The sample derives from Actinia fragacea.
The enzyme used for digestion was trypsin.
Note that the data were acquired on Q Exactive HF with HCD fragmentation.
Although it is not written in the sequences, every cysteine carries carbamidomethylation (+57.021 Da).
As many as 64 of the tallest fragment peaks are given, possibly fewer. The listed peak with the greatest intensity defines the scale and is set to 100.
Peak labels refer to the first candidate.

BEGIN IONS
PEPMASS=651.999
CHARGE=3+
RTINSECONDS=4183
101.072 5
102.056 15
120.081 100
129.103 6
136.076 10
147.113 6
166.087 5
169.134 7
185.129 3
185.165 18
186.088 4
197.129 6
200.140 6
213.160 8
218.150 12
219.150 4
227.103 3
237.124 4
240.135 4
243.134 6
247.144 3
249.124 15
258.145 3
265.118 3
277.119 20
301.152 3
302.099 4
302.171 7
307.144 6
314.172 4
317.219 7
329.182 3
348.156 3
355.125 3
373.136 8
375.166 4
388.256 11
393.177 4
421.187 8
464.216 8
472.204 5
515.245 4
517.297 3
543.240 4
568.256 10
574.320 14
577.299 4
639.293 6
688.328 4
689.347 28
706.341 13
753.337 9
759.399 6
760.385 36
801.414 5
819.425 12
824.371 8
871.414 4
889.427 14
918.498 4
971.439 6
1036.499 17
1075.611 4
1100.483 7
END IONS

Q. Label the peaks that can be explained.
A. 147.113 = y1, 218.150 = y2, 317.219 = y3, 388.256 = y4, 517.297 = y5, 574.320 = y6, 689.347 = y7, 760.385 = y8, 889.427 = y9, 1036.499 = y10, 265.118 = b2, 393.177 = b3, 464.216 = b4, 577.299 = b5, 706.341 = b6, 819.425 = b7, 918.498 = b8, 129.103 = y1-H2O, 200.140 = y2-H2O, 871.414 = y9-H2O, 375.166 = b3-H2O, 688.328 = b6-H2O, 801.414 = b7-H2O, 237.124 = a2, 185.129 = internal AL, 185.165 = internal LV-CO, 213.160 = internal LV, 219.150 = internal VF-CO, 243.134 = internal LE, 247.144 = internal VF, 249.124 = internal FE-CO, 277.119 = internal FE, 301.152 = internal TQA, 302.099 = internal N[Deamidated]GE, 314.172 = internal ALE, 348.156 = internal FEA, 373.136 = internal EAN[Deamidated]G, 101.072 = Imm-Q, 102.056 = Imm-E, 120.081 = Imm-F, 136.076 = Imm-Y

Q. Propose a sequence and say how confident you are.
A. YTQALELVFEAN[Deamidated]GEAVAK - 99%

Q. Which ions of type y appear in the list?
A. y1, y2, y3, y4, y5, y6, y7, y8, y9 and y10.

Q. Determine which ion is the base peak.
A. At m/z 120.081: Imm-F, corresponding to the immonium ion of phenylalanine.